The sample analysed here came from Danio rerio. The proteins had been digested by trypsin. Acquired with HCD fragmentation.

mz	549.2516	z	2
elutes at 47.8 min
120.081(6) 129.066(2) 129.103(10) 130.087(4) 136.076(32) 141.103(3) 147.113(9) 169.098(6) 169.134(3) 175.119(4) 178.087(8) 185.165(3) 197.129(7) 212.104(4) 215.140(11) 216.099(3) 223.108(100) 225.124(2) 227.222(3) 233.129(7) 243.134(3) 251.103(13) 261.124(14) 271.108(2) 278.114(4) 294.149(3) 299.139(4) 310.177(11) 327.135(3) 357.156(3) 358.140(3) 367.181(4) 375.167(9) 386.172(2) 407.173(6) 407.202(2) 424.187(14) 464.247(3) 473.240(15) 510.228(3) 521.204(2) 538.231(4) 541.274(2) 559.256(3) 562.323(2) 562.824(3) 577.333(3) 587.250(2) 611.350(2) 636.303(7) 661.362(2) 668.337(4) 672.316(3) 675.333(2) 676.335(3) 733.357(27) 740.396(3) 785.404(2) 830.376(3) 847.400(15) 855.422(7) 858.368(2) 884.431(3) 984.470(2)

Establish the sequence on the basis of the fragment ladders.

A neutral mass of 1096.489 Da follows from the precursor at m/z 549.2516 with charge 2+.

y series, reading in from the C-terminus, initial value water plus a proton (19.018):
y1 147.113: +128.095 = K
y2 310.177: +163.064 = Y
y3 473.240: +163.063 = Y
y4 636.303: +163.063 = Y
y5 733.357: +97.054 = P
y6 847.400: +114.043 = N
The last y ion falls 250.10 short of MH+, which corresponds to a gap that could be C + F, or S + Y

The steps fix (250.10 Da)NPYYYK, where a mass stands for residues that they leave open.

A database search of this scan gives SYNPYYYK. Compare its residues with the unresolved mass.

SY weighs 250.095, for the gap of 250.10.
Its calculated mass is 1096.487 Da, and the precursor gives 1096.489.

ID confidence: firm
Ions assigned: 147.113 (y1) | 310.177 (y2) | 473.240 (y3) | 636.303 (y4) | 733.357 (y5) | 367.181 (y5^2+) | 847.400 (y6) | 251.103 (b2) | 129.103 (y1-H2O) | 130.087 (y1-NH3) | 830.376 (y6-NH3) | 223.108 (a2) | 212.104 (int(NP)) | 233.129 (int(PY-CO)) | 261.124 (int(PY)) | 278.114 (int(YN)) | 299.139 (int(YY-CO)) | 327.135 (int(YY)) | 375.167 (int(YNP)) | 424.187 (int(PYY)) | 538.231 (int(YNPY)) | 587.250 (int(PYYY)) | 136.076 (Y immonium)